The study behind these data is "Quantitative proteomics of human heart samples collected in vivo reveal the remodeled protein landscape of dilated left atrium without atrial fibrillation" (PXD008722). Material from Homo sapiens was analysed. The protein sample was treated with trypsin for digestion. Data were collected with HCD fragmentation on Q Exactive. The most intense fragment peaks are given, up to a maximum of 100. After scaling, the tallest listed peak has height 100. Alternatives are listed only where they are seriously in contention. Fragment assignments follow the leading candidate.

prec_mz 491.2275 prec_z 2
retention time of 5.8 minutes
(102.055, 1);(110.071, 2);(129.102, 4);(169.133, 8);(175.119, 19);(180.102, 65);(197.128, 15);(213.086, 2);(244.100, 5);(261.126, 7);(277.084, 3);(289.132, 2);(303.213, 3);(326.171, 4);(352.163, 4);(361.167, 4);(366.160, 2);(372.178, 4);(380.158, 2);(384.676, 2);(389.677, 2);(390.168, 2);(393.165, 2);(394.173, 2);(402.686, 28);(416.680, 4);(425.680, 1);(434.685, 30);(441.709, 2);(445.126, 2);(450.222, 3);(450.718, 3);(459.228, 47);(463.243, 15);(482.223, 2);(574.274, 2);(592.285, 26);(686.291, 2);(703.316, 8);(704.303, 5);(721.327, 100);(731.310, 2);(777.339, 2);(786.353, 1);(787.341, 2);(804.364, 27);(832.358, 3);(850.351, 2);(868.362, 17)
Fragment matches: Imm-E (102.055), y(1) (175.119), b(2)-CH4SO (197.128), b(2) (261.126), int(M[Oxidation]E) (277.084), int(C[Carbamidomethyl]K) (289.132), y(2) (303.213), b(3)-CH4SO (326.171), y(5)-H2O^2 (352.163), y(5)^2 (361.167), b(3) (390.168), y(6)-CH4SO^2 (402.686), y(6)-H2O^2 (425.680), y(6)^2 (434.685), p-CH4SO^2 (459.228), y(3) (463.243), p-H2O^2 (482.223), y(4)-H2O (574.274), y(4) (592.285), y(5)-H2O (703.316), y(5)-NH3 (704.303), y(5) (721.327), y(6)-CH4SO (804.364), y(6)-H2O (850.351), y(6) (868.362)
Peptide matches:
1) LM[Oxidation]EEC[Carbamidomethyl]KR, 0.99
PTMs: oxidation on M2 and carbamidomethylation on C5
Monoisotopic mass: 980.4419 Da
Precursor error: -1.5 ppm
Share of listed intensity explained: 75%
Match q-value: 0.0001
Observed mass: 980.440 Da
Residues whose order the peaks leave open: none